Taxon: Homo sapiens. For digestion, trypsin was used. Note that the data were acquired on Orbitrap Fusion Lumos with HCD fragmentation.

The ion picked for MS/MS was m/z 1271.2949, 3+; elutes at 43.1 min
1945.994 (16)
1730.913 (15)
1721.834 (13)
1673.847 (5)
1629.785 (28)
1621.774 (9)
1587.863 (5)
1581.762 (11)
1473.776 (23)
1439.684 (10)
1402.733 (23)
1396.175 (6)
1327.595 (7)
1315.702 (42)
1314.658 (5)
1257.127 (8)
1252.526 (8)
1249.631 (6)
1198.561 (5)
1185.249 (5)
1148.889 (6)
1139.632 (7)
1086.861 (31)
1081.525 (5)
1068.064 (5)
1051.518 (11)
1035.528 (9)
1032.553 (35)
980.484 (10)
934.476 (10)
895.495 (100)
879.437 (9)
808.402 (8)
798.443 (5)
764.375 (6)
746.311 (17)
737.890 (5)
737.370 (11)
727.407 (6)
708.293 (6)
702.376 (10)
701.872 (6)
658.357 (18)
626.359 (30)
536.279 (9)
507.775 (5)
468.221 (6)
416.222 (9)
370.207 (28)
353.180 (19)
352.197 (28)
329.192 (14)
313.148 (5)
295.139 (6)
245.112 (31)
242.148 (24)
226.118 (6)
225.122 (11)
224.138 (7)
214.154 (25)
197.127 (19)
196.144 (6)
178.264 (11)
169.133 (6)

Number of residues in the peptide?
Its length is 35 residues.

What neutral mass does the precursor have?
Applying (m/z − 1.00728) × 3 yields 3810.863 Da.

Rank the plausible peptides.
{"QIQPSPPWSYDQSYQYLGSIASPSVHPATPISPGR": 0.99}

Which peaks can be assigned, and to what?
895.495 = y9, 1315.702 = y13, 1032.553 = y10, 626.359 = y6, 1629.785 = y30(2+), 370.207 = b3, 352.197 = b3-H2O, 214.154 = a2, 242.148 = b2, 1473.776 = y15, 1402.733 = y14, 353.180 = b3-NH3, 658.357 = y13(2+), 746.311 = int. PPWSYD, 1730.913 = y18, 329.192 = y3, 1721.834 = y32(2+), 225.122 = b2-NH3, 702.376 = y14(2+) iso1, 1439.684 = y27(2+), 934.476 = b8, 536.279 = b5-H2O, 416.222 = y4, 1257.127 = y24(2+), 224.138 = b2-H2O, 226.118 = int. QP, 1396.175 = y26(2+), 701.872 = y14(2+), 295.139 = int. QPS-H2O, 727.407 = y7, 468.221 = int. SPPW, 507.775 = y10-H2O(2+), 313.148 = int. QPS, 798.443 = y8, 1314.658 = y25(2+), 1068.064 = y21(2+)

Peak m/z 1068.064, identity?
mz=1068.064; ion=y21(2+); description=the last 21 residues (QYLGSIASPSVHPATPISPGR), charge 2+

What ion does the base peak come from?
At m/z 895.495 the ion is y9, which denotes the last 9 residues (PATPISPGR), charge 1+.